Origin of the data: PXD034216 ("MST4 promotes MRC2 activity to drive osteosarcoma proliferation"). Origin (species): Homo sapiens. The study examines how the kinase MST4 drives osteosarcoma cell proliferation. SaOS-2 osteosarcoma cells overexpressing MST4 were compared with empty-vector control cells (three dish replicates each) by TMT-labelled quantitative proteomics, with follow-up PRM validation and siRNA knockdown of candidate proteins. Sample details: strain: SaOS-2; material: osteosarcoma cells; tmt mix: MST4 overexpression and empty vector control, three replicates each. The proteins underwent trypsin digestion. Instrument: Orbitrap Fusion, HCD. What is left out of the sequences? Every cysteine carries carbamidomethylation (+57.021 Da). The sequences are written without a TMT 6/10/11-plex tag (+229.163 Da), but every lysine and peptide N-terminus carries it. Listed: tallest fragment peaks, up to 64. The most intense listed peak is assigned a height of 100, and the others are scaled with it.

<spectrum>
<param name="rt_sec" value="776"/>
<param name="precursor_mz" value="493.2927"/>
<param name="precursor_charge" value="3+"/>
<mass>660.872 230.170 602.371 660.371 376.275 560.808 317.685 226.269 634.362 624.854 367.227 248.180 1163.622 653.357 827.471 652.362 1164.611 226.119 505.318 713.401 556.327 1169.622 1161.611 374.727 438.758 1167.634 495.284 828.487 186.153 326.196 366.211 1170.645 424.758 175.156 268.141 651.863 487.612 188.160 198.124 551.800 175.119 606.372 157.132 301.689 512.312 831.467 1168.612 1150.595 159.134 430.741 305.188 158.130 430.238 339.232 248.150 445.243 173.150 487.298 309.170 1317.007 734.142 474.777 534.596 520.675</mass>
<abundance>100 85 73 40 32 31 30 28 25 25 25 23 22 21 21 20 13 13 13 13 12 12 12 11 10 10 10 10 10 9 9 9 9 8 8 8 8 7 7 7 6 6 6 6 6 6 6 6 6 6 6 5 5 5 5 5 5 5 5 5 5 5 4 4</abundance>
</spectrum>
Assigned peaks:
y1: 376.275
y2: 505.318
y3: 602.371
y3^2+: 301.689
y5: 827.471
y7^2+: 556.327
b1: 367.227
b2: 495.284
b2^2+: 248.150
b3^2+: 326.196
b4^2+: 374.727
b5^2+: 438.758
b7^2+: 551.800
y4-NH3: 713.401
b3-NH3: 634.362
b3-NH3^2+: 317.685
b4-NH3^2+: 366.211
b5-NH3^2+: 430.238
a1: 339.232
parent-H2O^3+: 487.298
parent-NH3^3+: 487.612
whole tag: 230.170
b5-NH3^2+ isotope: 430.741
Top candidate: HQRPQPEK
Chance of being right: 0.99
PTMs: only the fixed ones | Calculated monoisotopic mass: 1476.8567 Da | Share of listed intensity explained: 44% | Protein: Pre-mRNA-splicing factor SLU7 (SLU7, O95391) | Taxon: Homo sapiens